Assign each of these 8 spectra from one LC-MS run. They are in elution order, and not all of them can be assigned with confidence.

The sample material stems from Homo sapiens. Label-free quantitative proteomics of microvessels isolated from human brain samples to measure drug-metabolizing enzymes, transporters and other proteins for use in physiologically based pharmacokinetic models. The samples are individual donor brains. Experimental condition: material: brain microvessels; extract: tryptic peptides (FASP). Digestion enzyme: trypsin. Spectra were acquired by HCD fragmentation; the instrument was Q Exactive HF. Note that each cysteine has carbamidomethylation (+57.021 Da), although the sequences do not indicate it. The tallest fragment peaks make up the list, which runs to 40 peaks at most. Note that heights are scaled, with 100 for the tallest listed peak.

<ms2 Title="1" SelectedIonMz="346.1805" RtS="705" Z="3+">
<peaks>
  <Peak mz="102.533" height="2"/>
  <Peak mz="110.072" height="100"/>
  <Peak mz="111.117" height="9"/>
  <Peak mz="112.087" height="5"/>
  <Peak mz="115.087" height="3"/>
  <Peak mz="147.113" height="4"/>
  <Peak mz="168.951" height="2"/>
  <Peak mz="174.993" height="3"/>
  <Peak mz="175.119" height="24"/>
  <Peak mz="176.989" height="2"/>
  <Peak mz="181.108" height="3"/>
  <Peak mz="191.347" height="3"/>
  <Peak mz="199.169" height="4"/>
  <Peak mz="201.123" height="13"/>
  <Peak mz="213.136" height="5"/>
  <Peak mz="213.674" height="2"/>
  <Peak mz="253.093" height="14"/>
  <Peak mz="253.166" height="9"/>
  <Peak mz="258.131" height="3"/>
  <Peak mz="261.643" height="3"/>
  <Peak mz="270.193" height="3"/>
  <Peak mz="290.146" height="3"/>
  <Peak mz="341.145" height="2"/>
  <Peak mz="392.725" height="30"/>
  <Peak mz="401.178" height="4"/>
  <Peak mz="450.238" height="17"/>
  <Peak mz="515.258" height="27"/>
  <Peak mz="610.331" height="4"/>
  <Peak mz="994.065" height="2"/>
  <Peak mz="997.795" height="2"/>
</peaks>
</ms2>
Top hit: HDLRPQDR (confidence 98%)
Matched intensity: 76%
Protein: Inter-alpha-trypsin inhibitor heavy chain H5 (ITIH5, Q86UX2)
Position in protein: 323-330
Specificity: one end was not made by the enzyme
Order taken from the database: L3-R4, P5-Q6
Annotation: Imm-H at 110.07 | Imm-R-NH3 at 112.09 | y1 at 175.12 | b2 at 253.09 | y4 2+ at 258.13 | b4 2+ at 261.64 | LR internal at 270.19 | y2 at 290.15 | PQD internal at 341.15 | y6 2+ at 392.73 | y3-NH3 at 401.18 | y7 2+ at 450.24 | y4 at 515.26

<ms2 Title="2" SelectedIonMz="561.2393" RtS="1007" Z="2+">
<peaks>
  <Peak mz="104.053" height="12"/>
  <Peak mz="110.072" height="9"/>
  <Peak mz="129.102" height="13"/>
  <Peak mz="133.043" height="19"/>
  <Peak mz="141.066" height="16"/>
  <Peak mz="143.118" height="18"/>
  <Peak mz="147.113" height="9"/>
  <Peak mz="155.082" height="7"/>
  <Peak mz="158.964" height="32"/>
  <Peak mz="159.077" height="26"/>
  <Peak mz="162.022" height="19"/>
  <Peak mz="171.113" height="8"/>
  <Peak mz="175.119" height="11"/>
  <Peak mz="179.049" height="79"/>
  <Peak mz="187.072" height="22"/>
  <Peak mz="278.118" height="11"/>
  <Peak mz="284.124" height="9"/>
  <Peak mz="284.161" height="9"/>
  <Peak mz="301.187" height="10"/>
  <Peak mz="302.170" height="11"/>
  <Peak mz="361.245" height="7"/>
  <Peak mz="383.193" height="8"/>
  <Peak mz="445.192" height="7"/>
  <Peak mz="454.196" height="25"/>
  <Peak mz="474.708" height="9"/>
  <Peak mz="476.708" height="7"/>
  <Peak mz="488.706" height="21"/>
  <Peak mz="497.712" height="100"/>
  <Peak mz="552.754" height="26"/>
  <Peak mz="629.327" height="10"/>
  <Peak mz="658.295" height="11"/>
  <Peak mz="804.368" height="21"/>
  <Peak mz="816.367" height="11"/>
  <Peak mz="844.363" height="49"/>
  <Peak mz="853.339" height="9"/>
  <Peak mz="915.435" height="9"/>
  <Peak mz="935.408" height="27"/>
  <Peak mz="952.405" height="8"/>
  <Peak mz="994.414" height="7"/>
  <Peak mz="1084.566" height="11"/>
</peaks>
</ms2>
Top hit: GEMSRPGEVC (confidence 99%)
Matched intensity: 42%
Protein: Prosaposin (PSAP, P07602)
Position in protein: 123-132
Specificity: one end was not made by the enzyme
Order taken from the database: G1-E2, S4-P6, G7-E8
Annotation: Imm-M at 104.05 | Imm-C(cam) at 133.04 | a2 at 159.08 | y1 at 179.05 | b2 at 187.07 | y2 at 278.12 | PGE internal at 284.12 | PGEV internal at 383.19 | b6 at 658.30 | y7 at 804.37 | a8 at 816.37 | b8 at 844.36 | y8 at 935.41

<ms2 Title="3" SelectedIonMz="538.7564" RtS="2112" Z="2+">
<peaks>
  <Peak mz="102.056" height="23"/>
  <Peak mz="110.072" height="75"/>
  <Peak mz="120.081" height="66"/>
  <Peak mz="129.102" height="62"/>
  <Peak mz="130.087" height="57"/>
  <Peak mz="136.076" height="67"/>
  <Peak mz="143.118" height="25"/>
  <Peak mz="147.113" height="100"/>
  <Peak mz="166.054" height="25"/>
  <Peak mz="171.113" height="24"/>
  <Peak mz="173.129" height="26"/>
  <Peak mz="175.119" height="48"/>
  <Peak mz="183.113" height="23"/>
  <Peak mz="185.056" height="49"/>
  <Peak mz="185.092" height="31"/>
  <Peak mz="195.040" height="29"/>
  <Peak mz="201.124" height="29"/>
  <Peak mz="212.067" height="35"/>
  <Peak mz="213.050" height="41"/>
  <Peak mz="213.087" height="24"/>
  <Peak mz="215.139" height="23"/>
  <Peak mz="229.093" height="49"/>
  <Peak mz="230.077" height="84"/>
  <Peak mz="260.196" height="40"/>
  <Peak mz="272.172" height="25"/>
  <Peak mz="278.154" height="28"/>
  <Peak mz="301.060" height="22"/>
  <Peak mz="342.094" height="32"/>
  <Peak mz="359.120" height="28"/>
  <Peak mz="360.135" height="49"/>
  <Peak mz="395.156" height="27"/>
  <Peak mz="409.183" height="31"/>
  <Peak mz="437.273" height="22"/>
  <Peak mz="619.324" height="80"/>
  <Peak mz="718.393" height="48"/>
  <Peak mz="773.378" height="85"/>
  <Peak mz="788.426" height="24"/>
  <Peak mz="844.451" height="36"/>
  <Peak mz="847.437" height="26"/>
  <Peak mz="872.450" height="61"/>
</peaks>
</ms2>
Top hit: DNEVNNMLK (confidence 99%)
Matched intensity: 42%
Protein: Laminin subunit gamma-1 (LAMC1, P11047)
Position in protein: 1458-1466
Specificity: one end was not made by the enzyme
Order taken from the database: D1-N2, N5-M7
Annotation: Imm-E at 102.06 | y1-H2O at 129.10 | y1-NH3 at 130.09 | y1 at 147.11 | b2-H2O at 212.07 | b2-NH3 at 213.05 | b2 at 230.08 | y2 at 260.20 | b3-NH3 at 342.09 | b3 at 359.12 | NNM internal at 360.14 | y5 at 619.32 | y6 at 718.39 | y7 at 847.44

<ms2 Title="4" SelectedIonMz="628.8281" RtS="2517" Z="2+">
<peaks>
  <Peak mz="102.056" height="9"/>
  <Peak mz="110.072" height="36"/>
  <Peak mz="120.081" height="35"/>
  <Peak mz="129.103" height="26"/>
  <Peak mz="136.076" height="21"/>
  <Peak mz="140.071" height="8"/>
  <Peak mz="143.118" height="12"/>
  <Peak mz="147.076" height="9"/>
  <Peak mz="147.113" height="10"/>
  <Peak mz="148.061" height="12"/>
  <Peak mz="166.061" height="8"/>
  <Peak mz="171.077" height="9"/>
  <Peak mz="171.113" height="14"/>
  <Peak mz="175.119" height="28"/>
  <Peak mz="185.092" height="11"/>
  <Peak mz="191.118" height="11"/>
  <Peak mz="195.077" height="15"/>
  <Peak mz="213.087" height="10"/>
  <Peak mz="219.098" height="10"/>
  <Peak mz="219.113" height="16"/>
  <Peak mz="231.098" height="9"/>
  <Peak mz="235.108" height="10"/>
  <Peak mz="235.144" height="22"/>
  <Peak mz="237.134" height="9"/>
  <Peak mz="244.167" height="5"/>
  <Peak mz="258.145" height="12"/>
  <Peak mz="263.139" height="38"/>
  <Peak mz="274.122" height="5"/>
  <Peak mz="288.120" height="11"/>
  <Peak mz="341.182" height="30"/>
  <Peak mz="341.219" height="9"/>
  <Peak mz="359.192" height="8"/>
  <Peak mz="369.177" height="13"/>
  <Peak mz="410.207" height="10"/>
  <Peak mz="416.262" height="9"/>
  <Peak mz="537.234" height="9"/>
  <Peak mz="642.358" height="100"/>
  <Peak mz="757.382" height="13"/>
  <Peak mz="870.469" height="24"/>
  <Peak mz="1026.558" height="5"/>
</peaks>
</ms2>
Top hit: ETGVIDPEIQR (confidence 99%)
Matched intensity: 37%
Protein: Contactin-associated protein 1 (CNTNAP1, P78357)
Position in protein: 1190-1200
Specificity: one end was not made by the enzyme
Order taken from the database: E1-T2, P7-E8, I9-Q10
Annotation: a1 at 102.06 | y1 at 175.12 | b2-H2O at 213.09 | b2 at 231.10 | TGV internal at 258.15 | b3 at 288.12 | b4-H2O at 369.18 | y3 at 416.26 | y5 at 642.36 | y6 at 757.38 | y7 at 870.47 | y9 at 1026.56

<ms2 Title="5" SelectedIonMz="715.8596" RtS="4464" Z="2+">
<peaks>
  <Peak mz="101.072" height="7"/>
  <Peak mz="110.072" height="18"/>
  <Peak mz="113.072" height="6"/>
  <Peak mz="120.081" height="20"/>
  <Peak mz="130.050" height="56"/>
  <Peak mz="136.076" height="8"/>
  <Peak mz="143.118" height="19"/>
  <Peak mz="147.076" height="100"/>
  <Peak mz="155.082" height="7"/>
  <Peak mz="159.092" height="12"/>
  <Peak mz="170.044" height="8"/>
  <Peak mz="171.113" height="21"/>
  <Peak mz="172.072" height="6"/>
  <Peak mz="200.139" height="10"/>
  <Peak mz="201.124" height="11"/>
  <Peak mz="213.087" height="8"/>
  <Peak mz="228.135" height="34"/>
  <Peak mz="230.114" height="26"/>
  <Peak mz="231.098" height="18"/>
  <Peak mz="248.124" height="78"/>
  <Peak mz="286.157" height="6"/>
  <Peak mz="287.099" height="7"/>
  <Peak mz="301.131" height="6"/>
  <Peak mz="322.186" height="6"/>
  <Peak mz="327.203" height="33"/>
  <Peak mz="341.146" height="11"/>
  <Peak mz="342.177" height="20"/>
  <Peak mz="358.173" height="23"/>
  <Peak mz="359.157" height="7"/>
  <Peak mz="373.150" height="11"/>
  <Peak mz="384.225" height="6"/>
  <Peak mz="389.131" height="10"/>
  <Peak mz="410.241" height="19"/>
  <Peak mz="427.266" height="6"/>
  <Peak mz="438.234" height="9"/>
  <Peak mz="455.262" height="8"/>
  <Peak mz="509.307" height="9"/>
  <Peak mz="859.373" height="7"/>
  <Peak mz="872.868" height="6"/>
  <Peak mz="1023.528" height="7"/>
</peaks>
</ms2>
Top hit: AVGNIVTGDDIQTQ (confidence 90%)
Matched intensity: 75%
Specificity: one end was not made by the enzyme
Order taken from the database: A1-V2, V6-Q12
Annotation: Imm-Q at 101.07 | y1-NH3 at 130.05 | a2 at 143.12 | y1 at 147.08 | b2 at 171.11 | GN internal at 172.07 | a3 at 200.14 | VT internal at 201.12 | b3 at 228.14 | y2-H2O at 230.11 | y2-NH3 at 231.10 | y2 at 248.12 | NIV internal at 327.20 | b4 at 342.18 | y3-H2O at 358.17 | y3-NH3 at 359.16 | VGNI internal at 384.23 | TGDD internal at 389.13 | a5 at 427.27 | b5-NH3 at 438.23 | b5 at 455.26 | y8-H2O at 859.37

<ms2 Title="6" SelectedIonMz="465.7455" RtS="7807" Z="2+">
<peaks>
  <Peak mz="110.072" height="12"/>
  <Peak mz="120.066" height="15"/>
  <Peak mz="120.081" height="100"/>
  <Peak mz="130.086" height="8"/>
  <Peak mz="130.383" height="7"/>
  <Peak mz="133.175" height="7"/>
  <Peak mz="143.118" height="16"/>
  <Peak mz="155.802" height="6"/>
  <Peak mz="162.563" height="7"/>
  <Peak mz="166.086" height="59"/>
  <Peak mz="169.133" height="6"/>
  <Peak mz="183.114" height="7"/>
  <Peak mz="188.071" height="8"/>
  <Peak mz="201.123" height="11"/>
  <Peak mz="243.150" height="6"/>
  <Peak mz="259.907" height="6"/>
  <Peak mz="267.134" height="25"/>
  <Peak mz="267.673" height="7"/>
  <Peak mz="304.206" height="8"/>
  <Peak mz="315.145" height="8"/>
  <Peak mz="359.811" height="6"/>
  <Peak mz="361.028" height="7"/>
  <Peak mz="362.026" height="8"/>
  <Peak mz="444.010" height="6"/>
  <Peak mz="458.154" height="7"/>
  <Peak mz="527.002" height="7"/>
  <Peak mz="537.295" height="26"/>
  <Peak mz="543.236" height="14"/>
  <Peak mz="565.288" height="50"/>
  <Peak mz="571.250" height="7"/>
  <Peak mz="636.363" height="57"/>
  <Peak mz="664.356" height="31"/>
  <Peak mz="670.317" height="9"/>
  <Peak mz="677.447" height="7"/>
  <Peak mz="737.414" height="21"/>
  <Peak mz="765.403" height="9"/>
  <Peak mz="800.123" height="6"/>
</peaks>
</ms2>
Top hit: RGFGFVTF (confidence 40%); none of these (confidence 60%)
Annotation: Imm-F at 120.08 | y1 at 166.09 | VT-H2O internal at 183.11 | VT internal at 201.12 | y2 at 267.13 | a5 at 537.30 | b5 at 565.29 | a6 at 636.36 | b6 at 664.36 | a7 at 737.41 | b7 at 765.40

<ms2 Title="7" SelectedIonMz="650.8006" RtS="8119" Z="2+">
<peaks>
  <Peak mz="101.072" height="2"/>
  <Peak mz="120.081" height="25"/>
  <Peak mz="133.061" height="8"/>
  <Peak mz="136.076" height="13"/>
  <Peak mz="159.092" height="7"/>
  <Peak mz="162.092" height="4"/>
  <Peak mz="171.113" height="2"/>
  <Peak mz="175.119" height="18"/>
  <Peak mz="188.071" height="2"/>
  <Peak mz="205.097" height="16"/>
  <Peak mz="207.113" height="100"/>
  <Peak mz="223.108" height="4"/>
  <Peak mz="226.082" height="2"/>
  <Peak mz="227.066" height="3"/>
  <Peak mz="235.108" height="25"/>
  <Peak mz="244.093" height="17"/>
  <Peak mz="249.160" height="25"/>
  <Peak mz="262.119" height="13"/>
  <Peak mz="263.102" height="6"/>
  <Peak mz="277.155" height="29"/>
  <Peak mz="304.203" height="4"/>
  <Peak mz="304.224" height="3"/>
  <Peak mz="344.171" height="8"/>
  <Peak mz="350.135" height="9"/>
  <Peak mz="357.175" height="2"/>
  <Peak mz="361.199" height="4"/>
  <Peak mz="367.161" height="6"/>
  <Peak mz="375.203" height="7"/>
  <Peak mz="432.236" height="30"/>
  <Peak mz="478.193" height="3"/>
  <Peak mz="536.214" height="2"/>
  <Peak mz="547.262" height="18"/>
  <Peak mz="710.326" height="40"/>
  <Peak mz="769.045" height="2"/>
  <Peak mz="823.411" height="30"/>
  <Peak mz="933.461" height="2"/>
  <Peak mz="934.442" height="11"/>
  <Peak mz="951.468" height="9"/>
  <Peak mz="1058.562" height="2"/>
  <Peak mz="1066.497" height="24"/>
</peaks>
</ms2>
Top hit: SFDQLYDAWR (confidence 99%)
Matched intensity: 85%
Protein: Hyaluronan and proteoglycan link protein 1 (HAPLN1, P10915)
Position in protein: 190-199
Specificity: one end was not made by the enzyme
Order taken from the database: S1-F2
Annotation: Imm-Q at 101.07 | Imm-F at 120.08 | Imm-Y at 136.08 | Imm-W at 159.09 | y1 at 175.12 | a2 at 207.11 | b2 at 235.11 | DQ internal at 244.09 | LY-CO internal at 249.16 | FD internal at 263.10 | LY internal at 277.16 | y2-NH3 at 344.17 | b3 at 350.14 | DQL internal at 357.18 | y2 at 361.20 | y3 at 432.24 | b4 at 478.19 | YDAW internal at 536.21 | y4 at 547.26 | y5 at 710.33 | y6 at 823.41 | y7-H2O at 933.46 | y7-NH3 at 934.44 | y7 at 951.47 | y8 at 1066.50

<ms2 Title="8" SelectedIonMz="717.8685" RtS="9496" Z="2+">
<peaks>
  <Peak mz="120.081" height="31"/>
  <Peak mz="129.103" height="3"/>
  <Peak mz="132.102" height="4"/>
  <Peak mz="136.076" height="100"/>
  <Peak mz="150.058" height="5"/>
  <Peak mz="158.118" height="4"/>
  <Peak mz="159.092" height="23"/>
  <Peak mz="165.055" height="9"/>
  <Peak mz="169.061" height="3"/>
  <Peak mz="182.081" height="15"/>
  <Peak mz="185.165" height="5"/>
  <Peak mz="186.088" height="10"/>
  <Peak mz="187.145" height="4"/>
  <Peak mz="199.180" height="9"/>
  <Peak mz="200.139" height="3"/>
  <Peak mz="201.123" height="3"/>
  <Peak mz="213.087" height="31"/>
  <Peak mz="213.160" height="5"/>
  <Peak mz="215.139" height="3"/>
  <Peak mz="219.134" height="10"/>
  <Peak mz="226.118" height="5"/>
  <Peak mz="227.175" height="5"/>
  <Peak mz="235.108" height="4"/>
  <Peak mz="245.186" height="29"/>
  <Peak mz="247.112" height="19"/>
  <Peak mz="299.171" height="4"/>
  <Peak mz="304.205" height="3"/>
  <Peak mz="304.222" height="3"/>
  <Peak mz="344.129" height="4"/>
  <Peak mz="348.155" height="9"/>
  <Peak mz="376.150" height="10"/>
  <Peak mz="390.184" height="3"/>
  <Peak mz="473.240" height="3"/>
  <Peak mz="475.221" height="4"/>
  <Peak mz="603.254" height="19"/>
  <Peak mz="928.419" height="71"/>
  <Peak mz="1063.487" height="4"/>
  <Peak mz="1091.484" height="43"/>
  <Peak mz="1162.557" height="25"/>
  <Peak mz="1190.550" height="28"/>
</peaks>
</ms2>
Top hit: RDAMELPDYVLL (confidence 85%); none of these (confidence 15%)
Matched intensity: 67%
Protein: Liprin-beta-1 (PPFIBP1, Q86W92)
Position in protein: 883-894
Specificity: one end was not made by the enzyme
Order taken from the database: R1-E5, L6-D8
Annotation: y1 at 132.10 | Imm-Y at 136.08 | VL-CO internal at 185.17 | PD internal at 213.09 | VL internal at 213.16 | y2-H2O at 227.18 | y2 at 245.19 | PDY internal at 376.15 | PDYV internal at 475.22 | b5 at 603.25 | b8 at 928.42 | a9 at 1063.49 | b9 at 1091.48 | a10 at 1162.56 | b10 at 1190.55